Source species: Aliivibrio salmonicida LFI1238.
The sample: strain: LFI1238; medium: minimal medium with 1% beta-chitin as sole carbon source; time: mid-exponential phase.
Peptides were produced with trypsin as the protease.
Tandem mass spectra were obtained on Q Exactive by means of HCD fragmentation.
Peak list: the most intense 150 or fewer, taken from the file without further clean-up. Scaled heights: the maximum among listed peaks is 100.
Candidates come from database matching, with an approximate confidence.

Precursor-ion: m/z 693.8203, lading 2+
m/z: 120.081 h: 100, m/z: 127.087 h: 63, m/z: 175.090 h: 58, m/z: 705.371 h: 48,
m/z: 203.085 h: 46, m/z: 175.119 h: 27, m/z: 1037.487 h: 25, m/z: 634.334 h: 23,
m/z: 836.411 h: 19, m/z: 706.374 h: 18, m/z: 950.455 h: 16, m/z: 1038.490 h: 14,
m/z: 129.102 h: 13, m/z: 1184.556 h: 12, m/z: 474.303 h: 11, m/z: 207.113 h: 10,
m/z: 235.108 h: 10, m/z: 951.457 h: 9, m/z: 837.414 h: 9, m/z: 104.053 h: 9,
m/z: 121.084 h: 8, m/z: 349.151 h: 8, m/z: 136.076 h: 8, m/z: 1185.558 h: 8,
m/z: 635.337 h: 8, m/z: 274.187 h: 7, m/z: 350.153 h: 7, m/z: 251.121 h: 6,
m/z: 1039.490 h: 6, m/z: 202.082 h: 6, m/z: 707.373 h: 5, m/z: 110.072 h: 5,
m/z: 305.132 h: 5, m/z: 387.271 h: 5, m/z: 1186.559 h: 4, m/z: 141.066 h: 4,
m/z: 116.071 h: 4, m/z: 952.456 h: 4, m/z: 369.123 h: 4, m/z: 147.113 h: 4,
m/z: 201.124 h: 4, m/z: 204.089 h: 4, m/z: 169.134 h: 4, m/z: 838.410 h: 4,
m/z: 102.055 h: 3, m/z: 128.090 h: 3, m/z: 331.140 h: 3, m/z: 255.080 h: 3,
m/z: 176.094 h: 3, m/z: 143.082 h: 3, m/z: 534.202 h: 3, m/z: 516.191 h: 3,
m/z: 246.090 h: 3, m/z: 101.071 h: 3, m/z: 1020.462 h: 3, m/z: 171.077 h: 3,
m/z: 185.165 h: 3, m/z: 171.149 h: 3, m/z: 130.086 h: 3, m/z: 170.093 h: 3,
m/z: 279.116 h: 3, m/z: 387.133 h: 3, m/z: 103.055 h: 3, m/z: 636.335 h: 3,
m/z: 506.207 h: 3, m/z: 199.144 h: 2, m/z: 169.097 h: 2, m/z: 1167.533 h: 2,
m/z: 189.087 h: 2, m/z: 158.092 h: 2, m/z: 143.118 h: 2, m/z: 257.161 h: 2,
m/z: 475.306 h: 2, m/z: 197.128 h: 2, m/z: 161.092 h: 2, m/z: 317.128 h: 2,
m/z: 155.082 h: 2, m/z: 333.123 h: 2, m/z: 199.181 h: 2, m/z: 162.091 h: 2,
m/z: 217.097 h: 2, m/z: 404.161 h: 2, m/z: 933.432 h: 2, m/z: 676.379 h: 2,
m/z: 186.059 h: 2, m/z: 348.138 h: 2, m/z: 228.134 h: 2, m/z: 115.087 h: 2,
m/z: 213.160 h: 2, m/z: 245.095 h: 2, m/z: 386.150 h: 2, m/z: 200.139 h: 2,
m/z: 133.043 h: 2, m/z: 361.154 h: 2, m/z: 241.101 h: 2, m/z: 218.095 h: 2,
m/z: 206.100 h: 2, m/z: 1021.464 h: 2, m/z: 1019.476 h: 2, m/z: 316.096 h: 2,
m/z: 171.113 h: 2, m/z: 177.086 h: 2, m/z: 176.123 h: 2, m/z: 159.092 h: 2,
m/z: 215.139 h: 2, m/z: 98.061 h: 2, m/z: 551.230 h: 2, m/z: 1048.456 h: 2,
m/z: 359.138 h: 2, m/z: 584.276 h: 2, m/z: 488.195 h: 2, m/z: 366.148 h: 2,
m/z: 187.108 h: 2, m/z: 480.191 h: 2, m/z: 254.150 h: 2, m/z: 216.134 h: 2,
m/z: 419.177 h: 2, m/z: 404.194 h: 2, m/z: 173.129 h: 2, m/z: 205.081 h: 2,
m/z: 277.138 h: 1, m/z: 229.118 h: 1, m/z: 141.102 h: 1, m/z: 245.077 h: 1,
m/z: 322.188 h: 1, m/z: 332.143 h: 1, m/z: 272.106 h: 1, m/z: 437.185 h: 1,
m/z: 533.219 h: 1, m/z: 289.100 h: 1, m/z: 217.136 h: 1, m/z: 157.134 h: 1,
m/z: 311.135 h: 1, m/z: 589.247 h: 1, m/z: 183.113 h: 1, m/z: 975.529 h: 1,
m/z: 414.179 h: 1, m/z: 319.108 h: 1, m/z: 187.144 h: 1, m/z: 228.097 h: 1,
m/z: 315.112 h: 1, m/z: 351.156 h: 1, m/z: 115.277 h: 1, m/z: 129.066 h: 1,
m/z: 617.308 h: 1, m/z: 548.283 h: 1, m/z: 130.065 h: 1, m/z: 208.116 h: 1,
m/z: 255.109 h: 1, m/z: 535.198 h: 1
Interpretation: AMFSNMAC(+57.02)SLVR [99%]
Mods: carbamidomethylation on C8; Matched intensity: 71%; Cleavages seen: 10 of 11; From protein: Large ribosomal subunit protein bL17 (rplQ, B6EPV0); Location: 19-30; Protein's organism: Aliivibrio salmonicida; Measured neutral mass: 1385.626 Da
Peak assignments: 120.08: Imm-F, 175.09: a2, 705.37: y6, 203.09: b2, 175.12: y1, 1037.49: y9, 634.33: y5, 836.41: y7, 706.37: y6 iso1, 950.46: y8, 1038.49: y9 iso1, 1184.56: y10, 474.30: y4, 207.11: FS-28 internal, 235.11: FS internal, 951.46: y8 iso1, 837.41: y7 iso1, 104.05: Imm-M, 121.08: Imm-F iso1, 349.15: FSN internal, 1185.56: y10 iso1, 635.34: y5 iso1, 274.19: y2, 251.12: MF-28 internal, 1039.49: y9 iso2, 202.08: SN internal, 707.37: y6 iso2, 387.27: y3, 1186.56: y10 iso2, 952.46: y8 iso2, 201.12: SL internal, 204.09: b2 iso1, 838.41: y7 iso2, 331.14: FSN-18 internal, 176.09: a2 iso1, 534.20: b5-17, 246.09: NM internal, 1020.46: y9-17, 185.17: LV-28 internal, 279.12: MF internal, 636.34: y5 iso2, 1167.53: y10-17, 158.09: y1-17, 257.16: y2-17, 475.31: y4 iso1, 317.13: NMA internal, 333.12: SNM internal, 217.10: FS-18 internal, 404.16: SNMA internal, 933.43: y8-17, 348.14: MFS-18 internal, 213.16: LV internal, 133.04: Imm-C(cam), 361.15: C(+57.02)SL internal, 218.10: NM-28 internal, 1021.46: y9-17 iso1, 1019.48: y9-18, 176.12: y1 iso1, 551.23: b5, 366.15: MFS internal, 480.19: MFSN internal, 419.18: b4-18, 173.13: SL-28 internal, 332.14: FSN-18 internal iso1, 437.19: b4, 533.22: b5-18, 183.11: SL-18 internal, 319.11: AC(+57.02)S internal, 315.11: SNM-18 internal, 617.31: y5-17, 208.12: FS-28 internal iso1